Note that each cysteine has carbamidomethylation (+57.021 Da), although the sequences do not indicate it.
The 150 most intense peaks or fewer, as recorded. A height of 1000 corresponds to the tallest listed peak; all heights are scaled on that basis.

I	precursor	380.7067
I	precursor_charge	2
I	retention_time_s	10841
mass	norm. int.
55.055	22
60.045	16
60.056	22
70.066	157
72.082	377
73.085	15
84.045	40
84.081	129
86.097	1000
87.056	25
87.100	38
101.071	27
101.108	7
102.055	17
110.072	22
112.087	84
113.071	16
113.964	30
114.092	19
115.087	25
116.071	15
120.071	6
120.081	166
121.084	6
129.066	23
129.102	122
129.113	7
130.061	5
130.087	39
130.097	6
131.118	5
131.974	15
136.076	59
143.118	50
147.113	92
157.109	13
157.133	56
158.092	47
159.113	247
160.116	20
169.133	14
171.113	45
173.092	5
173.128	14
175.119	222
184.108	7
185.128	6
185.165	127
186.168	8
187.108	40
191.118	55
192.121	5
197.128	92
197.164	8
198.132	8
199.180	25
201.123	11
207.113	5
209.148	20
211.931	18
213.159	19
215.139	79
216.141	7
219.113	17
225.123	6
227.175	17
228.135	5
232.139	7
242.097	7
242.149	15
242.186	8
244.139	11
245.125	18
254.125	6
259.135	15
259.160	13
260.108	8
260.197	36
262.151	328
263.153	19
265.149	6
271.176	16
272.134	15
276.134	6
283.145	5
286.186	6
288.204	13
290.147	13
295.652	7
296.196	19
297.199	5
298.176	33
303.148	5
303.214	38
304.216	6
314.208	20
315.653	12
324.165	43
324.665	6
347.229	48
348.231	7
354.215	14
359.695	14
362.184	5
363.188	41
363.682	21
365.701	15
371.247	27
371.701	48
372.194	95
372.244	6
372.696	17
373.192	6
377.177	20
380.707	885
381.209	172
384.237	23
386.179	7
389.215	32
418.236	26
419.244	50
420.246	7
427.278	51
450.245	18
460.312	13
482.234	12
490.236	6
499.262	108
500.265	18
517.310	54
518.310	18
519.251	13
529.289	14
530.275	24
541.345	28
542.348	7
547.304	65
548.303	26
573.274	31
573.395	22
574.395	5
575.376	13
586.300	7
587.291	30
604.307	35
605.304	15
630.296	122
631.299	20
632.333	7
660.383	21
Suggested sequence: LGGRDSR
Certainty: 99%
Chemical formula: C29H53N13O11
Calculated mass: 759.3987 Da
Precursor error: +0.1 ppm
Cleavages seen: 6 of 6
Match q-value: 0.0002
Species: Felis catus
Observed mass: 759.399 Da
Explained peaks: 175.12 = y1, 262.15 = y2, 377.18 = y3, 295.65 = y5^2, 324.17 = y6^2, 171.11 = b2, 228.14 = b3, 384.24 = b4, 499.26 = b5, 586.30 = b6, 157.11 = y1-H2O, 158.09 = y1-NH3, 244.14 = y2-H2O, 245.13 = y2-NH3, 573.27 = y5-NH3, 630.30 = y6-NH3, 315.65 = y6-NH3^2, 184.11 = b4-NH3^2, 482.23 = b5-NH3, 143.12 = a2, 371.70 = prec-H2O^2, 372.19 = prec-NH3^2, 380.71 = prec^2, 386.18 = int GGRD, 60.05 = immonium S, 86.10 = immonium L/I, 112.09 = immonium R-NH3, 129.11 = immonium R, 87.10 = immonium L/I isotope, 263.15 = y2 isotope, 324.67 = y6^2 isotope, 372.70 = prec-NH3^2 isotope, 381.21 = prec^2 isotope, 500.27 = b5 isotope, 631.30 = y6-NH3 isotope

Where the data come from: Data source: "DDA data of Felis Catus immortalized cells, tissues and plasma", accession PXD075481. Taxon: Felis catus. The sample: material: brain tissue; health: healthy. The protease used was trypsin. The peptide ions were fragmented by HCD; the mass spectrometer was Q Exactive HF.